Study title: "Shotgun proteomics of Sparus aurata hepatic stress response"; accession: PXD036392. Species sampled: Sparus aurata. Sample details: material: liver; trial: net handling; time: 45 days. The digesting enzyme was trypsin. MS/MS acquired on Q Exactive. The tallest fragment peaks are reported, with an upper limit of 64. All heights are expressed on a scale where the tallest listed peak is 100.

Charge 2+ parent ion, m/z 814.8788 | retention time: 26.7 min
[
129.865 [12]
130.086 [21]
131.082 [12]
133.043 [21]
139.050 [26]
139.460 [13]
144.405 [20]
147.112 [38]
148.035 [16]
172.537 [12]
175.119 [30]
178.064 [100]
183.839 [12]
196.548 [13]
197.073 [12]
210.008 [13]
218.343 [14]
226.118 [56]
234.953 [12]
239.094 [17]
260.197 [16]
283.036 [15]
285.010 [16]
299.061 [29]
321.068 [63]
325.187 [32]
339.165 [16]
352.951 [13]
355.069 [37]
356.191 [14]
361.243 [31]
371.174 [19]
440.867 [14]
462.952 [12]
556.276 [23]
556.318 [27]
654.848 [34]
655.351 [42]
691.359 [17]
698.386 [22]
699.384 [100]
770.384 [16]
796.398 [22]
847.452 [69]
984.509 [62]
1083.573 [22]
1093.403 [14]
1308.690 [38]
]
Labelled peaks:
mz,ion
147.112,y1
260.197,y2
361.243,y3
691.359,y6
847.452,y8
984.509,y9
1083.573,y10
1308.690,y12
654.848,y12^2+
321.068,b2
130.086,y1-NH3
133.043,a1
325.187,internal-PQV
655.351,y12^2+ iso1
Leading candidate: C(cam)C(cam)PQVHGVTNDTIK (secure)
Formula: C66H109N21O23S2 | Mass error: -1.0 ppm | Explained intensity: 39% | Source protein: Histidine ammonia-lyase (HAL, A0A671U271) | Position in protein: 429-442 | Observed mass: 1627.743 Da